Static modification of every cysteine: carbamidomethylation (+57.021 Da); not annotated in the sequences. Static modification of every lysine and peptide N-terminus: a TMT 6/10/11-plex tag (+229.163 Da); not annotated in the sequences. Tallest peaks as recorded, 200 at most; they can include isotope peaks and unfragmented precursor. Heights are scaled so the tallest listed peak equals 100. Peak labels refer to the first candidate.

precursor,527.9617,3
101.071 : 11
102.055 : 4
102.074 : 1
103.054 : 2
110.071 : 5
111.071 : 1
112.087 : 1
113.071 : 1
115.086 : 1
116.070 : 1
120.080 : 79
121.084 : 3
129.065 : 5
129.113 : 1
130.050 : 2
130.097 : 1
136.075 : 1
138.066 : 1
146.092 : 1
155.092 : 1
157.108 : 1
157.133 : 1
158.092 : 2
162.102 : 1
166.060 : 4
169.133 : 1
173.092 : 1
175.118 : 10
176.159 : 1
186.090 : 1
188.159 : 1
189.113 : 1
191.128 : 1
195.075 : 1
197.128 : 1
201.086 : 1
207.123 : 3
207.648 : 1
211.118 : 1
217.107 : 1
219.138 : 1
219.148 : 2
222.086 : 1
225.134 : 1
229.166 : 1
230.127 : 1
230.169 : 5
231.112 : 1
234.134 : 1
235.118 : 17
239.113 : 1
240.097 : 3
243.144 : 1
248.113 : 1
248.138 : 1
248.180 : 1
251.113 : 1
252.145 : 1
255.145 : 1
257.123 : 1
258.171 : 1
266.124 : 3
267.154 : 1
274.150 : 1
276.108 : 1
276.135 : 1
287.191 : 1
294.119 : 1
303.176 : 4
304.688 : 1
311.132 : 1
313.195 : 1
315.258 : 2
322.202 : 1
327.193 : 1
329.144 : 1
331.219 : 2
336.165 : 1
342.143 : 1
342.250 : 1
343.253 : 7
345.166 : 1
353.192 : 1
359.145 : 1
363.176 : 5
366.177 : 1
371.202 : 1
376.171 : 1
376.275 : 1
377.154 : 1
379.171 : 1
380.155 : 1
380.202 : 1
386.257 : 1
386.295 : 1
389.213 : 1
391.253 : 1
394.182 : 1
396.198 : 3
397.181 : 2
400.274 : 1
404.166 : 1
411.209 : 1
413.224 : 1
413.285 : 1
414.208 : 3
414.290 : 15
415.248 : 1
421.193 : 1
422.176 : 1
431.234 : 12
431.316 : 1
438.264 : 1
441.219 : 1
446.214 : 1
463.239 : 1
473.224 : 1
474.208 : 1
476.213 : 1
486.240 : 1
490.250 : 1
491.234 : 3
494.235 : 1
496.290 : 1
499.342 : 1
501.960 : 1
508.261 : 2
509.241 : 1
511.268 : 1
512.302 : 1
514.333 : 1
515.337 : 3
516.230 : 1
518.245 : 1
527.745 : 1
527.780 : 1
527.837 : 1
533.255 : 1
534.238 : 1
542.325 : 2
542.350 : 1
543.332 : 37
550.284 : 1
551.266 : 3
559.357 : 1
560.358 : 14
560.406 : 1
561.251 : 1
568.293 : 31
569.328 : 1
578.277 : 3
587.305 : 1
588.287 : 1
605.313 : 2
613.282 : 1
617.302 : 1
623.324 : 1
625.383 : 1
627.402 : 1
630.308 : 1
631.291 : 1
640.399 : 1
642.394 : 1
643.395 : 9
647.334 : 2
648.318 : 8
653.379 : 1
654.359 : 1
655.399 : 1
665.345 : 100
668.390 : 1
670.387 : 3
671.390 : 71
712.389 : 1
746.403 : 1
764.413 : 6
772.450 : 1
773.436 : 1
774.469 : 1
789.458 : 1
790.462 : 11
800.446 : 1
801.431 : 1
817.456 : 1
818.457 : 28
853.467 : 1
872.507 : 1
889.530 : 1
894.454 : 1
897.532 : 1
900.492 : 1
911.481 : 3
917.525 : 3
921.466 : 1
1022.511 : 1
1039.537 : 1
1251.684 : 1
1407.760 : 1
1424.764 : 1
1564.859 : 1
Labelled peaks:
y1	175.118
y2	303.176
y3	431.234
y4	568.293
y5	665.345
y6	764.413
y7	911.481
y8	1039.537
b1	343.253
b2	414.290
b3	543.332
b4	671.390
b5	818.457
b6	917.525
b10	1407.760
y1-H2O	157.108
y1-NH3	158.092
y3-H2O	413.224
y3-NH3	414.208
y4-H2O	550.284
y4-NH3	551.266
y4-NH3(2+)	276.135
y5-NH3	648.318
y7-NH3	894.454
y8-NH3	1022.511
b4-H2O	653.379
b4-NH3	654.359
b5-H2O	800.446
b5-NH3	801.431
b6-NH3	900.492
a1	315.258
a2	386.295
a3	515.337
a4	643.395
a5	790.462
a6	889.530
internal-VP-CO	169.133
internal-AE-CO	173.092
internal-VP	197.128
internal-AE	201.086
internal-PH-CO	207.123
internal-PH	235.118
internal-QQ	257.123
internal-HQ	266.124
internal-AEQ-H2O	311.132
internal-AEQ	329.144
internal-PHQ	363.176
internal-HQQ	394.182
internal-AEQF	476.213
internal-PHQQ	491.234
immonium Q	101.071
immonium E	102.055
immonium H	110.071
immonium R-NH3	112.087
immonium F	120.080
immonium R	129.113
cleaved tag	230.169
immonium Q M+1	102.074
immonium F M+1	121.084
Ranking:
1. LAEQFVPHQQR | 0.99
Modified residues: only the fixed ones
Chemical formula: C68[13C]4H113N20[15N]O19
Theoretical neutral mass: 1580.8626 Da
Bonds covered: 10 of 10
Protein: Nck-associated protein 1 homolog (napA, A7RU46)
Protein positions: 189-199
Organism: Nematostella vectensis

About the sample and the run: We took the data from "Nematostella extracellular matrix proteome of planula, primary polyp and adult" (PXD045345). The sample analysed here came from Nematostella vectensis. Experimental condition: material: decellularized mesoglea (extracellular matrix). Protease for the digest: trypsin. Measurements were performed with Q Exactive as the instrument.